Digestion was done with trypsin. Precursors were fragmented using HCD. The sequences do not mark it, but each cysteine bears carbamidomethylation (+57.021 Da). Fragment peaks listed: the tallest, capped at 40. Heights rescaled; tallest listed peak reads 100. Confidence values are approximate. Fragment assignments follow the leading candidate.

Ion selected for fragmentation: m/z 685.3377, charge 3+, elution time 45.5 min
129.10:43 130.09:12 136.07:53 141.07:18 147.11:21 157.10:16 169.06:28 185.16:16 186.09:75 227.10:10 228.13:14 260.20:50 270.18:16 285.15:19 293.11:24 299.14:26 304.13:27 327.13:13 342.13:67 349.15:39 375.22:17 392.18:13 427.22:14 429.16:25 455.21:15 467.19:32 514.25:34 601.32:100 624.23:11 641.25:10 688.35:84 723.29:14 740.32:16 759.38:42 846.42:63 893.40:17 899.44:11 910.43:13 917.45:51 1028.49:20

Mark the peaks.
147.11 y1, 260.20 y2, 375.22 y3, 601.32 y5, 688.35 y6, 759.38 y7, 846.42 y8, 917.45 y9, 186.09 b2, 349.15 b3, 641.25 b5, 740.32 b6, 910.43 b8, 129.10 y1-H2O, 130.09 y1-NH3, 899.44 y9-H2O, 1028.49 y10-NH3, 514.25 y10-H2O++, 169.06 b2-NH3, 624.23 b5-NH3, 723.29 b6-NH3, 893.40 b8-NH3, 157.10 internal-GV, 227.10 internal-PE, 228.13 internal-VQ, 270.18 internal-VLG, 285.15 internal-GVQ, 293.11 internal-YE, 299.14 internal-YY-CO, 327.13 internal-YY, 342.13 internal-PED, 392.18 internal-YEV, 429.16 internal-SPED, 455.21 internal-PEDI, 136.07 immonium Y

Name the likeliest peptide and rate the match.
1) ANYYEVLGVQASASPEDIK, probability 0.99

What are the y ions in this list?
y1, y2, y3, y5, y6, y7, y8 and y9.

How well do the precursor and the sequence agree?
With a calculated m/z of 685.3407, the error comes to -4.4 ppm.

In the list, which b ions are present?
b2, b3, b5, b6 and b8.

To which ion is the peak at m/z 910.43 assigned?
The ion b8 accounts for m/z 910.43: the first 8 residues (ANYYEVLG), charge 1+.